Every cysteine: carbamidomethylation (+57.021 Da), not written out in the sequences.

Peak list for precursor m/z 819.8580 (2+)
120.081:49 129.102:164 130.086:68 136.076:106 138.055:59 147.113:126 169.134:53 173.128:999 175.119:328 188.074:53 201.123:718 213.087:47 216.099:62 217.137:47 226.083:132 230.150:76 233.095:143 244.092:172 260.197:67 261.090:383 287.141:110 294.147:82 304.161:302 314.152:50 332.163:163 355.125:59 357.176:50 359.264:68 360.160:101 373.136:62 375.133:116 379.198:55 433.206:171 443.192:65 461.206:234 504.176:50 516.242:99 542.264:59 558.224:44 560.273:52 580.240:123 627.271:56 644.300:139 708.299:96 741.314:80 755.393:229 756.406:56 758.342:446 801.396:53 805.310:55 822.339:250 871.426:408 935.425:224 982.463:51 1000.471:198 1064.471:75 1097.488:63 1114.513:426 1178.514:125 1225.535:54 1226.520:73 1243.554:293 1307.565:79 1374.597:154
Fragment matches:
m/z 173.128: a2
m/z 175.119: y1
m/z 201.123: b2
m/z 216.099: internal EN-28
m/z 226.083: internal EN-18
m/z 233.095: internal ME-28
m/z 244.092: internal EN
m/z 261.090: internal ME
m/z 304.161: y2
m/z 314.152: b3-18
m/z 332.163: b3
m/z 355.125: internal ENE-18
m/z 357.176: internal NEL
m/z 373.136: internal ENE
m/z 375.133: internal MEN
m/z 433.206: y3
m/z 443.192: b4-18
m/z 461.206: b4
m/z 504.176: internal MENE
m/z 516.242: y4-64
m/z 558.224: b5-17
m/z 580.240: y4
m/z 644.300: y5-64
m/z 708.299: y5
m/z 758.342: y6-64
m/z 805.310: y6-17
m/z 822.339: y6
m/z 871.426: y7-64
m/z 935.425: y7
m/z 1000.471: y8-64
m/z 1064.471: y8
m/z 1114.513: y9-64
m/z 1178.514: y9
m/z 1243.554: y10-64
m/z 1307.565: y10
m/z 1374.597: y11-64
Call: SLMENELNQM[Oxidation]EER
How sure: 99%
Other possibilities: n/a
Chemical formula: C64H107N19O27S2
Mass error: -0.7 ppm
Matched intensity: 78%
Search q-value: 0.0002
From protein: Motility protein A (motA, F7IWN1)

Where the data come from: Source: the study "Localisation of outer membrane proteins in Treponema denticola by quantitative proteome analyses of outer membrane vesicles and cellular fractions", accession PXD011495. Origin (species): Treponema denticola ATCC 35405. Protease: trypsin. Mass spectrometer: Q Exactive.